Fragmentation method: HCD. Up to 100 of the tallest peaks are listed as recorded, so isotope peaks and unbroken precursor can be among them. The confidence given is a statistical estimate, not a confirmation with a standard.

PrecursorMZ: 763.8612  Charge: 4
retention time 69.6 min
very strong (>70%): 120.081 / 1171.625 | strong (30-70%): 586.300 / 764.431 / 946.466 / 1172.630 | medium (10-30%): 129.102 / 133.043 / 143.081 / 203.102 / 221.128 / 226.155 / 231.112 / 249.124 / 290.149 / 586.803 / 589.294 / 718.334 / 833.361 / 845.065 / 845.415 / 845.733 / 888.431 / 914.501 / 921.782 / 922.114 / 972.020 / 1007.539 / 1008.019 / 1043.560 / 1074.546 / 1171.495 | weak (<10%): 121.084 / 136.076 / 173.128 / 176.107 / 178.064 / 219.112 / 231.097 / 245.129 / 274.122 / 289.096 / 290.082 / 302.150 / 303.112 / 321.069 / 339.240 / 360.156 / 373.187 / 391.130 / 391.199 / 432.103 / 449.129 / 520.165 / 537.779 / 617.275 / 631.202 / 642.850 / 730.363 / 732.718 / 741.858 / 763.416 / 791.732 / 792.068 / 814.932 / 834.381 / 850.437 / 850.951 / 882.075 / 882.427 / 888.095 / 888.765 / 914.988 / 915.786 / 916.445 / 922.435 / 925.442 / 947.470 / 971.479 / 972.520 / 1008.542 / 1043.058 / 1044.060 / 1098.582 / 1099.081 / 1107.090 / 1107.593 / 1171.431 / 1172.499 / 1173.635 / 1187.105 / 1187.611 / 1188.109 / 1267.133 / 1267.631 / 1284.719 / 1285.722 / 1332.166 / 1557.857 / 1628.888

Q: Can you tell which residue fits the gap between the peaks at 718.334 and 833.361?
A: They sit 115.027 apart, and that matches aspartate (D) (residue mass 115.027).

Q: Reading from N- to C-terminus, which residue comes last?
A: Glycine (G)

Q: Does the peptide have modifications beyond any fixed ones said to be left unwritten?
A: Yes, the following: carbamidomethylation on C6, carbamidomethylation on C7 and carbamidomethylation on C15.

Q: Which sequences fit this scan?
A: AAFTEC[+57.0215]C[+57.0215]QAADKAAC[+57.0215]LLPKLDELRDEG, almost certain, 99%

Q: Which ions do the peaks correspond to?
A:
120.081,imm(F)
121.084,imm(F)+i
133.043,imm(C(cam))
143.081,b2
290.149,b3
303.112,int. AAC[+57.0215]
339.240,int. LPK
373.187,b4-18
391.130,int. TEC[+57.0215]
391.199,b4
449.129,int. C[+57.0215]C[+57.0215]Q
520.165,int. C[+57.0215]C[+57.0215]QA
537.779,y9^2
586.300,y10^2
586.803,y10^2+i
589.294,y5
642.850,y11^2
718.334,y6
791.732,y21^3
792.068,y21^3+i
814.932,y14^2
833.361,y7
845.065,y22^3
850.437,y15^2
888.095,y23^3
888.431,y23^3+i
888.765,y23^3+2i
914.501,y16^2
921.782,y24^3
922.114,y24^3+i
946.466,y8
947.470,y8+i
972.020,y17^2
972.520,y17^2+i
1007.539,y18^2
1043.058,y19^2
1043.560,y19^2+i
1044.060,y19^2+2i
1074.546,y9
1107.090,y20^2
1107.593,y20^2+i
1187.105,y21^2
1187.611,y21^2+i
1188.109,y21^2+2i

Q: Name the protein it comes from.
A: Albumin (ALB, P02768), residues 187 to 213.

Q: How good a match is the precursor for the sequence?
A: Theoretical m/z 763.8598; mass error +1.9 ppm.

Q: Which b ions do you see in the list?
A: b2, b3 and b4.

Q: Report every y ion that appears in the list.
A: y5, y6, y7, y8, y9, y10, y11, y14, y15, y16, y17, y18, y19, y20, y21, y22, y23 and y24.